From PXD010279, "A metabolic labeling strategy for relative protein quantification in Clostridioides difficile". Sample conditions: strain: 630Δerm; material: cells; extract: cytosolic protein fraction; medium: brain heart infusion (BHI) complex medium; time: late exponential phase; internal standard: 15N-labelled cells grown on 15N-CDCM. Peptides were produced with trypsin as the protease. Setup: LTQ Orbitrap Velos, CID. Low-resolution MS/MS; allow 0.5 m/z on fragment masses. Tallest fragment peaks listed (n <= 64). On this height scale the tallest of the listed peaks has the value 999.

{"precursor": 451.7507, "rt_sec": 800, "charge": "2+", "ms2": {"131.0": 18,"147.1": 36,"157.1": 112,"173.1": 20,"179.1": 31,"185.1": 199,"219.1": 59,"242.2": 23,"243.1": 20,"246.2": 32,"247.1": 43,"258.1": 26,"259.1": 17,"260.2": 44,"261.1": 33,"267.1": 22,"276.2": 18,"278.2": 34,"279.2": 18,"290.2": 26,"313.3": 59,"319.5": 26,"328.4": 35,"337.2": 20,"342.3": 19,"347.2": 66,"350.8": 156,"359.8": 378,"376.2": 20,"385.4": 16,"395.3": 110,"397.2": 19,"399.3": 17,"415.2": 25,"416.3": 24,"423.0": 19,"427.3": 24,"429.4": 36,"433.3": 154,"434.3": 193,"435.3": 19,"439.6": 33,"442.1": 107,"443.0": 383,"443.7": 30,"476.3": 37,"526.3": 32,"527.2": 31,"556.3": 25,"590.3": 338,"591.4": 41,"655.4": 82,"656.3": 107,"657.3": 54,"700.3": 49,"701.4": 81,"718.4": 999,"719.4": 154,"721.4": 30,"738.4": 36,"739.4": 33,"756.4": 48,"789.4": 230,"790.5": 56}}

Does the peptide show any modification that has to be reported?
Negative.

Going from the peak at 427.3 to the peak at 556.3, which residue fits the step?
The residue mass of glutamate (E) is 129.0, which matches the gap of 129.0.

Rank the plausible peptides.
LAQNETVK [99%]

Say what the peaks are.
147.1 = y1 | 157.1 = a2 | 185.1 = b2 | 246.2 = y2 | 313.3 = b3 | 347.2 = y3 | 350.8 = y6-H2O²⁺ | 359.8 = y6²⁺ | 395.3 = y7²⁺ | 427.3 = b4 | 443.0 = prec-H2O²⁺ | 476.3 = y4 | 556.3 = b5 | 590.3 = y5 | 591.4 = y5 13C | 700.3 = y6-H2O | 701.4 = y6-NH3 | 718.4 = y6 | 719.4 = y6 13C | 738.4 = b7-H2O | 756.4 = b7 | 789.4 = y7 | 790.5 = y7 13C